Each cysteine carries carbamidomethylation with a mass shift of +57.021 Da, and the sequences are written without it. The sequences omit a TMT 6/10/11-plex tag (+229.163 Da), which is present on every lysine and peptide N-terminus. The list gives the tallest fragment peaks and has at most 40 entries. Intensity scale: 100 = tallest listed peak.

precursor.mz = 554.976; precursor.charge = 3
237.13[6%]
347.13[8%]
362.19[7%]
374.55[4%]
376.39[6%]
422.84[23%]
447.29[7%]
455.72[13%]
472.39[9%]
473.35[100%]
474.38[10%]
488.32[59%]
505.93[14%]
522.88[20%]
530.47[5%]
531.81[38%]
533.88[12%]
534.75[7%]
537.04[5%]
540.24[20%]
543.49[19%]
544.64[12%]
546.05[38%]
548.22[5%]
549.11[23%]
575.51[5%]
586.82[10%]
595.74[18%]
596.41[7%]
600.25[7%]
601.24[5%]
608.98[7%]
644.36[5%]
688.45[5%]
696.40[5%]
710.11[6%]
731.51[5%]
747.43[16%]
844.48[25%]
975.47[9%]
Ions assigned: {"y1": 376.39, "y4": 688.45, "b5": 731.51, "b6": 844.48, "b6^2": 422.84, "b7": 975.47, "b7^2": 488.32, "b10^2": 644.36, "y2 or b3": 473.35, "b9-H2O^2 or y8-H2O^2": 586.82, "y8^2 or b9^2": 595.74, "p-H2O^3": 549.11}
Peptide: GSVEEIMSQPK
Estimated probability: 99%
Close rivals: none
Modifications: only the fixed ones
Formula: C66[13C]8H125N15[15N]2O23S
Share of listed intensity explained: 48%
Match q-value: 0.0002
Source protein: Testis-expressed protein 2 (TEX2, Q8IWB9)
Precursor neutral mass: 1661.906 Da
Residues the ladder does not order: G1-E5, S8-P10

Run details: This one is from Homo sapiens. The digesting enzyme was trypsin. The instrument was Orbitrap Fusion Lumos, and the fragmentation method was CID. Fragment masses are of low resolution, good to about 0.5 m/z.